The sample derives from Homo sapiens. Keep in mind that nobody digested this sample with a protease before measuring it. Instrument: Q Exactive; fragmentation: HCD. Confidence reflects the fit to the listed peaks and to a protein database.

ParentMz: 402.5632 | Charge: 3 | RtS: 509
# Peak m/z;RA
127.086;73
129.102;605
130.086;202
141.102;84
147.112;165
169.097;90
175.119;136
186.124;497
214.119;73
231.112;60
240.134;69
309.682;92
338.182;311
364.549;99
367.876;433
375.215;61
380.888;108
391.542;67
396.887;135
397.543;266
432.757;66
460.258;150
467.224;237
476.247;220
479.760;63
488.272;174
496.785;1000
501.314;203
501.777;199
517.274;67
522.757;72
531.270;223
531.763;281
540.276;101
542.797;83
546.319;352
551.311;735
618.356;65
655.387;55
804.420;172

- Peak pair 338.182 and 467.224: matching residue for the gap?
  The residue matching the gap of 129.042 is glutamate (E), residue mass 129.043.

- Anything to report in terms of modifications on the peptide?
  Nope.

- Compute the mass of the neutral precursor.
  With 1.00728 as the proton mass, (m/z − 1.00728) × 3 = 1204.668 Da.

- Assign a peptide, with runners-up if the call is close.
  NVQRLKEYR (confidence 0.99)

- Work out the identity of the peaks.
  496.785 y7++
186.124 a2+
546.319 y8++
338.182 y2+
467.224 y3+
488.272 y7-NH3++
175.119 y1+
396.887 precursor-NH3+++
364.549 y8+++
214.119 b2+
432.757 y6++